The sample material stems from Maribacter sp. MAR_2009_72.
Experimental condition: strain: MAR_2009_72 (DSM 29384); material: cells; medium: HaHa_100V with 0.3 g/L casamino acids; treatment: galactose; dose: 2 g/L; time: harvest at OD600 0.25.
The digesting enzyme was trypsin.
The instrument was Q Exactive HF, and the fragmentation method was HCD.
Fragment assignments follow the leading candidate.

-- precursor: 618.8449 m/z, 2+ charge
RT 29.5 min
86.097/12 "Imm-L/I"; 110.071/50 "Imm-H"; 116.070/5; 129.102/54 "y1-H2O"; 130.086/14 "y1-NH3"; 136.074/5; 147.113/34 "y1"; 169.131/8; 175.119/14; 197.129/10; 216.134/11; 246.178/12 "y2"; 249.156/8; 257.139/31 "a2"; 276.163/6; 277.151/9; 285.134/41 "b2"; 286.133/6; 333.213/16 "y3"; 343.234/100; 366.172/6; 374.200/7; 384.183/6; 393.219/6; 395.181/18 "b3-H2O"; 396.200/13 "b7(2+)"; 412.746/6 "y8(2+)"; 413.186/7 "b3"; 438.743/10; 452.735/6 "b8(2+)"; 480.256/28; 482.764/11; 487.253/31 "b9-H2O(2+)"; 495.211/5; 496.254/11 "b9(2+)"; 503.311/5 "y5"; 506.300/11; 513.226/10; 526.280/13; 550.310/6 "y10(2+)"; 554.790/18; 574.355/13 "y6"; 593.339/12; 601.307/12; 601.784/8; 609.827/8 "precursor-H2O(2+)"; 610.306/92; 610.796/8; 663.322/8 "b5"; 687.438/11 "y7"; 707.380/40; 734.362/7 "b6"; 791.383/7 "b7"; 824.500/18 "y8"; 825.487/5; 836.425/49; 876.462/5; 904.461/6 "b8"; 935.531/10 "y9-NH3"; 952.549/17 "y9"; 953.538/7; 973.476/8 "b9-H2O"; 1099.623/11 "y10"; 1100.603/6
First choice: HFQHLAGISVK [0.99]
PTMs: none; Theoretical neutral mass: 1235.6775 Da; Precursor error: -1.8 ppm; Explained intensity: 47%; Bond coverage: 10 of 10; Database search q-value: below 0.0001